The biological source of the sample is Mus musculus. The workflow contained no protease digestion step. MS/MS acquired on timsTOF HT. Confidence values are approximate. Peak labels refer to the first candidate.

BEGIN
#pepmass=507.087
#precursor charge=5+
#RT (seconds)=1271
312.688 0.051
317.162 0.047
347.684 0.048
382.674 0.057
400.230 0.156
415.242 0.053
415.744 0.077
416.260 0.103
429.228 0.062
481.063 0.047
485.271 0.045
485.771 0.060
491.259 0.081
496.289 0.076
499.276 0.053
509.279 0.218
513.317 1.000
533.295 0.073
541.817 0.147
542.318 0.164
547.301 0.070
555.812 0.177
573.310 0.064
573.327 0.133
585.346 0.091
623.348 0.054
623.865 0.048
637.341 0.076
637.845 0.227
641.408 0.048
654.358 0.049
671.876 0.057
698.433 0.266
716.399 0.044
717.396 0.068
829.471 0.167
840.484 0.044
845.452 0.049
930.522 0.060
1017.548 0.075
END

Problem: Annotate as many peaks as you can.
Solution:
416.260: y(3) +QRL
513.317: y(4) +P
641.408: y(5) +K
698.433: y(6) +G
829.471: y(7) +M
415.242: y(7)(2+)
930.522: y(8) +T
1017.548: y(9) +S
509.279: y(9)(2+)
573.327: y(10)(2+) +K
429.228: b(3) +KNW
499.276: b(8)(2+)
555.812: b(9)(2+) +L
637.341: b(10)(2+) +Y
496.289: y(4)-NH3
547.301: b(9)-NH3(2+)
317.162: internal MGK

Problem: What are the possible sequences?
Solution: KNWQNVRALYIKSTMGKPQRL
Estimated probability: 99%
Other contenders: none found

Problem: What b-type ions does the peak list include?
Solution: b3, b8, b9 and b10.

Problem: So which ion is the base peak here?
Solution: For m/z 513.317, the assignment is y(4): the last 4 residues (PQRL), charge 1+.